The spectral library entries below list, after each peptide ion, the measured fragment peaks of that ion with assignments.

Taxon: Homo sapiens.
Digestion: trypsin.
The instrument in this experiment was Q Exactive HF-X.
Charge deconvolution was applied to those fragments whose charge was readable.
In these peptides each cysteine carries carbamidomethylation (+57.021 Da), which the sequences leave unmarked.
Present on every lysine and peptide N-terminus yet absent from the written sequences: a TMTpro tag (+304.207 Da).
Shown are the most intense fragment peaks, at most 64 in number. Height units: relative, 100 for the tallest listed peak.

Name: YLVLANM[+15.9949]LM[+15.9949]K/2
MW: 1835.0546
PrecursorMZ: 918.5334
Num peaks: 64
110.072 25
120.081 16
124.087 32
136.076 10 Y immonium
175.119 32
230.171 52
232.177 11
233.180 25
276.216 16
288.204 12
305.214 60 tag ion
323.225 25
348.257 16
376.289 12
388.288 18
404.284 22
418.299 23
434.258 15
440.284 36 a1
451.321 80 y1
468.279 100 b1
517.368 9
534.359 32 y2-CH4SO
553.369 13 a2
565.367 14
581.364 93 b2
588.406 14
598.358 11 y2
647.443 14 y3-CH4SO
652.438 12 a3
676.385 10 y9-NH3(2+)
680.432 94 b3
730.481 13
771.404 12
793.517 57 b4
794.471 9
805.428 21
807.460 23
844.524 21
864.554 36 b5
893.454 10
908.522 14 y5-CH4SO
909.517 14
915.562 22
958.532 21
978.598 22 b6
979.554 17 y6-CH4SO
1015.557 43
1028.646 23
1061.633 17 b7-CH4SO
1092.643 13 y7-CH4SO
1127.713 12
1128.642 16
1135.613 23
1432.816 9
1546.933 54
1551.945 48
1610.934 18
1615.944 25
1674.946 11
1678.969 13
1708.069 74
1772.068 48
1836.083 17
Conf.: 99%

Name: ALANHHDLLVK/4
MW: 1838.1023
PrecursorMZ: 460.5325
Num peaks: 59
110.072 43 H immonium
120.081 3
175.119 1
181.109 2
185.165 2
230.170 5
233.180 2
235.083 1
252.109 1 int. NH
253.093 15 int. HD
275.125 1 int. HH
305.214 6 tag ion
323.225 4
328.151 1
338.182 2
348.167 3
348.256 2 a1
366.178 3 int. HDL
372.142 2
376.252 13 b1
388.288 1
390.152 4 int. HHD
392.244 3
450.317 2
451.321 57 y1
452.132 1
452.260 1
466.257 1 b6-NH3(2+)
489.336 8 b2
504.196 3 int. NHHD
523.279 6 b7-H2O(2+)
550.389 22 y2
560.373 6 b3
575.233 3
577.400 2
646.421 1 a4
663.473 1 y3
674.417 19 b4
688.317 1
767.486 1
783.481 6 a5
794.449 2 b5-NH3
811.476 22 b5
885.399 1
902.422 3
907.435 1
908.441 3
919.626 1
920.539 7 a6
948.533 10 b6
991.577 4
1028.524 4
1031.606 2
1046.535 17 b7-NH3
1063.561 100 b7
1131.627 1
1148.650 12 a8
1159.620 2 b8-NH3
1176.645 14 b8
Conf.: 99%

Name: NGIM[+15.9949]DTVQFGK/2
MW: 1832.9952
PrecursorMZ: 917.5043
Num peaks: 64
110.072 25
112.087 8
120.081 12 F immonium
138.055 18
158.093 8
171.077 7
175.119 63
179.170 12
209.414 23
209.422 24
230.171 72
232.177 13
233.180 27
276.167 14
288.203 7
300.448 14
305.214 67 tag ion
323.225 47
348.257 10
376.252 16
388.289 27
391.263 7 a1
404.284 9
418.299 14
419.258 27 b1
451.321 100 y1
476.280 28 b2
500.284 16
508.342 41 y2
522.358 9
548.374 63
561.370 41 a3
589.365 35 b3
617.395 8
655.412 44 y3
672.401 8 b4-CH4SO
675.436 10
692.305 33
766.442 11 y4-NH3
783.473 36 y4
787.427 29 b5-CH4SO
799.457 8
804.438 9
817.473 10
851.428 11 b5
876.999 10
882.542 11 y5
885.958 71
888.477 19 b6-CH4SO
952.475 11 b6
983.586 19 y6
987.546 22 b7-CH4SO
1098.615 11 y7
1115.604 20 b8-CH4SO
1179.602 10 b8
1181.652 11 y8-CH4SO
1271.637 12
1592.839 7
1607.882 28
1609.869 38
1612.885 23
1613.886 52
1672.842 14
1770.009 67
Conf.: 99%

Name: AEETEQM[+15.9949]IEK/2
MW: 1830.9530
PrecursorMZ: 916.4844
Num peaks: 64
173.150 4
175.119 5
209.252 11
230.170 34
233.180 8
276.217 4
300.441 4
305.214 25 tag ion
348.257 12 a1
376.252 30 b1
388.288 8
451.321 43 y1
477.303 5 a2
505.296 18 b2
580.364 28 y2
606.348 6 a3
634.340 25 b3
693.448 18 y3
735.386 14 b4
776.486 21 y4-CH4SO
836.444 8
841.977 4
856.966 7
864.428 28 b5
881.468 3
882.469 4
884.495 5
884.926 4
904.556 4
905.546 6
964.494 5 a6
965.509 5
992.487 16 b6
993.502 20
1033.599 7
1075.525 22 b7-CH4SO
1134.637 12 y7-CH4SO
1139.538 11
1188.626 13
1318.675 17
1382.674 4
1392.723 7 y9-CH4SO
1463.763 7
1535.822 4
1539.805 6
1589.832 7
1593.849 10
1596.836 7
1607.857 42
1609.838 15
1611.870 8
1612.845 25
1613.877 29
1614.851 24
1615.878 4
1671.855 6
1676.877 5
1677.851 13
1683.936 9
1750.961 12
1768.966 100
1814.969 6
1817.966 4
1832.966 29
Conf.: 99%